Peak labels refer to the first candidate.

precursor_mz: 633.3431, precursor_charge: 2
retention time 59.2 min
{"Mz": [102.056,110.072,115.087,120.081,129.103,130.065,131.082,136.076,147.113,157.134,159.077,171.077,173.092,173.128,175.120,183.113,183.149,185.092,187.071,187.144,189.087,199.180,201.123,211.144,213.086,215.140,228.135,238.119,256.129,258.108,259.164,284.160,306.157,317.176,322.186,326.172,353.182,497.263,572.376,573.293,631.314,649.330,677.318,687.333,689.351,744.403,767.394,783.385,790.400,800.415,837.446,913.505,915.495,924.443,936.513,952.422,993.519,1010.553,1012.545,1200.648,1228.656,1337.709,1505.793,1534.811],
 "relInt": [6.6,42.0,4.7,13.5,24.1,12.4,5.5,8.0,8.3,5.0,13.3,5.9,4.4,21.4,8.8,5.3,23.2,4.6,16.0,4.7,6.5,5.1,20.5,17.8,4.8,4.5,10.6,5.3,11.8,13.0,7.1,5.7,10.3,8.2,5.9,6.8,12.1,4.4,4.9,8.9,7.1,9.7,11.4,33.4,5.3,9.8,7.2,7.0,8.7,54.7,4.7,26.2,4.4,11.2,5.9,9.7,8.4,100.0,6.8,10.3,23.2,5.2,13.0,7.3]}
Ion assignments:
175.120 → y1
322.186 → y2
573.293 → y4
687.333 → y5
800.415 → y6
913.505 → y7
1010.553 → y8
256.129 → b2
353.182 → b3
783.385 → y6-NH3
993.519 → y8-NH3
497.263 → y8-NH3²⁺
238.119 → b2-H2O
790.400 → b7-NH3
228.135 → a2
183.149 → int(LP-CO)
211.144 → int(LP)
110.072 → imm. H
120.081 → imm. F
Best match: (fo)-NLPLLNNHFR (good, 85%); or another sequence or form (speculative, 15%)
Formula: C57H88N18O15; Theoretical neutral mass: 1264.6677 Da; Mass error: +3.2 ppm; Matched intensity: 50%; Cleavages seen: 7 of 9; From protein: Large ribosomal subunit protein eL13 (RPL13, O59931); Residues: 6-15; Stretches of unproven order: N1-L2, N7-H8

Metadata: The sample comes from Candida albicans. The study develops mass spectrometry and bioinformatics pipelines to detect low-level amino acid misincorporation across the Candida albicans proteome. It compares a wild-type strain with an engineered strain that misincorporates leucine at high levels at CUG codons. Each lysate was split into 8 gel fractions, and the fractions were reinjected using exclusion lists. The sample: strain: T0; genotype: wild type; material: cells; medium: YPD; time: exponential phase (OD 1.0-1.5). Enzymatic digestion was performed using trypsin. The instrument in this experiment was Q Exactive.